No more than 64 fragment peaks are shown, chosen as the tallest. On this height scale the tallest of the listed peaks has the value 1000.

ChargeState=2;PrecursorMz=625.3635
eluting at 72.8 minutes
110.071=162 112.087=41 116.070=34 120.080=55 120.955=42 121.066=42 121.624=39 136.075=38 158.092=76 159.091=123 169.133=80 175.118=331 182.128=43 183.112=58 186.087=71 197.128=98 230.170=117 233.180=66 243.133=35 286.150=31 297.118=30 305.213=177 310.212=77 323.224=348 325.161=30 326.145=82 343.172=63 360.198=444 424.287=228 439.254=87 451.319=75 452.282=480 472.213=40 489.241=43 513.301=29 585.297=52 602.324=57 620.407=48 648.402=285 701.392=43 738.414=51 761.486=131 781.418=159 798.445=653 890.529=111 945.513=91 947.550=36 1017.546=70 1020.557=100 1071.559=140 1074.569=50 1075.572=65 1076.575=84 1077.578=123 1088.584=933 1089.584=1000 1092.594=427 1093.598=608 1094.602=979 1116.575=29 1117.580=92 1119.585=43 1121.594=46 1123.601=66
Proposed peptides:
#1 (+304.21)-FPVLEGQR, 99%
Elemental formula: C51[13C]7H93N13[15N]2O15 | Calculated mass: 1248.7151 Da | Precursor error: -2.1 ppm | Protein: Sulfhydryl oxidase 1 (QSOX1, O00391) | Position in protein: 319-326 | Species: Homo sapiens | Residues whose order the peaks leave open: none
Peak labels: 175.118 y(1); 360.198 y(3); 489.241 y(4); 602.324 y(5); 701.392 y(6); 798.445 y(7); 452.282 b(1); 648.402 b(3); 761.486 b(4); 890.529 b(5); 947.550 b(6); 158.092 y(1)-NH3; 286.150 y(2)-NH3; 343.172 y(3)-NH3; 472.213 y(4)-NH3; 585.297 y(5)-NH3; 781.418 y(7)-NH3; 424.287 a(1); 620.407 a(3); 310.212 PVL internal; 439.254 PVLE internal; 112.087 imm(R-NH3); 120.080 imm(F); 305.213 tag ion

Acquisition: This one is from Homo sapiens. Peptides were generated by digestion with trypsin. Fragmentation: HCD; instrument: Orbitrap Exploris 480.